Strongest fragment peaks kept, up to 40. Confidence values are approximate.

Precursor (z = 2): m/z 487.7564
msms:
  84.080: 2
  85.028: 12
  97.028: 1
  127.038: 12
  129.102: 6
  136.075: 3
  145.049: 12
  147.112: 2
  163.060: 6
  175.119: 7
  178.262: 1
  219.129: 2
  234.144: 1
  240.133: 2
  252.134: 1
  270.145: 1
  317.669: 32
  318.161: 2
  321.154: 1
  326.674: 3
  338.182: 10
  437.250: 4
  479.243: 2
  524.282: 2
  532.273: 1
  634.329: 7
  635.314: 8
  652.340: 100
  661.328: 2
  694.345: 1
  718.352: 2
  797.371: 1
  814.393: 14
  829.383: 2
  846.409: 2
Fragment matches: 84.08 immonium K-NH3; 129.10 y1-H2O; 147.11 y1; 240.13 b2-NH3; 479.24 p-NH3²⁺; 532.27 y4; 718.35 y5; 829.38 y6-NH3; 846.41 y6
Best hit: KQWEQQK
Chance of being right: 90%
Other candidates: none
Monoisotopic mass: 973.4981 Da
Precursor mass error: +0.1 ppm
Explained intensity: 8%
Bonds covered: 4 of 6
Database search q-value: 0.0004
Order not fixed by the main ion series: E4-Q6

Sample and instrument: Conditions of this sample: organism: Saccharomyces cerevisiae. Proteolytic enzyme: trypsin. The experiment used HCD for fragmentation.